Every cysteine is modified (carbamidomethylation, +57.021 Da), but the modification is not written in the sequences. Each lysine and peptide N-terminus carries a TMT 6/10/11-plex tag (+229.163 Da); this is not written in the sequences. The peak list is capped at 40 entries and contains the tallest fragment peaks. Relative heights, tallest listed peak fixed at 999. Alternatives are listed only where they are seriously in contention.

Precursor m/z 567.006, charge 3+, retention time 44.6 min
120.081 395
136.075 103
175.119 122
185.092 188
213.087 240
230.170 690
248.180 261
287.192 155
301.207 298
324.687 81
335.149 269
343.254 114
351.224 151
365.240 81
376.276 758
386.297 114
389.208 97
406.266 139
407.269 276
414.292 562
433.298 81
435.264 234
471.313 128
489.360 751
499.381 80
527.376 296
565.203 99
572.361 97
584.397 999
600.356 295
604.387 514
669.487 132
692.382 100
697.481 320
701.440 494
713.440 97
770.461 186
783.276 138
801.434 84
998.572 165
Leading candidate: ALIGLEGDPDLK - 99%
Calculated mass: 1697.9969 Da | Explained intensity: 65% | Measured neutral mass: 1697.996 Da | Order not shown by the fragments: E6-D8
Annotation: b4 (584.397), y1 (376.276), y2 (489.360), intact tag (230.170), b2 (414.292), y3 (604.387), y4 (701.440), b5 (697.481), b1 (301.207), b3 (527.376), internal DP (213.087), internal DP-28 (185.092), b8 (998.572), y4^2 (351.224), a5 (669.487), a2 (386.297), a3 (499.381)

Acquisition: Organism of origin: Rattus norvegicus. Protease for the digest: trypsin. Acquisition: HCD on Orbitrap Fusion.